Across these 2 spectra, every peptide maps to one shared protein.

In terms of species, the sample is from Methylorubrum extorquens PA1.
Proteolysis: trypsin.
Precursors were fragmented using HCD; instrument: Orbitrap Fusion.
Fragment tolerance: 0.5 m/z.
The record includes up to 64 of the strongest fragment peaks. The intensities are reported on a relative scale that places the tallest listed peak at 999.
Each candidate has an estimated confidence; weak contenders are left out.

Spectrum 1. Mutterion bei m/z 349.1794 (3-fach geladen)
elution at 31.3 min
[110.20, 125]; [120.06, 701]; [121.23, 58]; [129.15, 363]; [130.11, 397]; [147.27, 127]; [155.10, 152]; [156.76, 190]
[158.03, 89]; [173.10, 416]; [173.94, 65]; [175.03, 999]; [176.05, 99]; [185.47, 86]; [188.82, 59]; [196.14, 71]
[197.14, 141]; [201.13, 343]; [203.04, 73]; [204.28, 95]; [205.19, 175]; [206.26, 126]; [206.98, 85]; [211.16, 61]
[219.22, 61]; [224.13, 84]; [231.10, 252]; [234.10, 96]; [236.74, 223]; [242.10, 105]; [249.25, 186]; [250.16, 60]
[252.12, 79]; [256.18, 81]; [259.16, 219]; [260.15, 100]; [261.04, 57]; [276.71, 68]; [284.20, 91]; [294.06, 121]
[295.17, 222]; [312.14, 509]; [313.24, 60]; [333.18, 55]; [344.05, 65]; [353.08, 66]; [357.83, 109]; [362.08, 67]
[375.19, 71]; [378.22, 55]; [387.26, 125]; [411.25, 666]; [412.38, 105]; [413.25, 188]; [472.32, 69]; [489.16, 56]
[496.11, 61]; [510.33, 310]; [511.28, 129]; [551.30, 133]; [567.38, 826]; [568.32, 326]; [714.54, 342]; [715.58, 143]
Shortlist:
1. MAEFGVVHR	99%
Peak labels:
- 312.14: y2
- 156.76: y2++
- 411.25: y3
- 510.33: y4
- 567.38: y5
- 284.20: y5++
- 714.54: y6
- 357.83: y6++
- 203.04: b2
- 295.17: y2-NH3
- 231.10: b4-H2O++
- 175.03: y1 or a2
- 110.20: imm(H)
- 120.06: imm(F)
- 412.38: y3 isotope
- 511.28: y4 isotope
- 568.32: y5 isotope
- 715.58: y6 isotope

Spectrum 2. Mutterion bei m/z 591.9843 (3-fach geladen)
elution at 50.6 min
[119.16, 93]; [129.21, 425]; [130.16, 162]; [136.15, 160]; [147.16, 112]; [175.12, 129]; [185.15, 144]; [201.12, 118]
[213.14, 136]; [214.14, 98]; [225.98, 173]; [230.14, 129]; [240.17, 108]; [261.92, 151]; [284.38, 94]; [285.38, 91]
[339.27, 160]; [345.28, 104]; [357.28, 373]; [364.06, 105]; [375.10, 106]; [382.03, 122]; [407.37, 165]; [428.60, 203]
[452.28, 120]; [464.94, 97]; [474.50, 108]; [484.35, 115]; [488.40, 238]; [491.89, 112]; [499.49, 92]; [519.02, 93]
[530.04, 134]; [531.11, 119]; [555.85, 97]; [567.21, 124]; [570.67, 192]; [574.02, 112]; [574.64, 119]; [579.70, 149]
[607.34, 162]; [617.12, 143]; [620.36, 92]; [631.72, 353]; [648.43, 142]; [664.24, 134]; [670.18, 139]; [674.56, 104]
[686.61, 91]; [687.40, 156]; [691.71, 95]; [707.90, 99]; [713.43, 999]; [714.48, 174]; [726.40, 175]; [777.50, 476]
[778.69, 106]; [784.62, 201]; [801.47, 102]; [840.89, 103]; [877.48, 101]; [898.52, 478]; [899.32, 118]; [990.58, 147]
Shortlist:
1. LKGDYAEVNAPQILDK	99%
Peak labels:
- 147.16: y1
- 488.40: y4
- 713.43: y6
- 784.62: y7
- 898.52: y8
- 499.49: y9++
- 648.43: b6
- 777.50: b7
- 990.58: b9
- 129.21: y1-H2O
- 357.28: y6++ or y3-H2O
- 136.15: imm(Y)
- 714.48: y6 isotope
- 778.69: b7 isotope
- 899.32: y8 isotope

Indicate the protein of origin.
Threonine--tRNA ligase (thrS, A0A2N9AS65).

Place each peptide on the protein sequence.
LKGDYAEVNAPQILDK (285-300), MAEFGVVHR (360-368).

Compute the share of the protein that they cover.
In residues: 25 of 675, or 4%.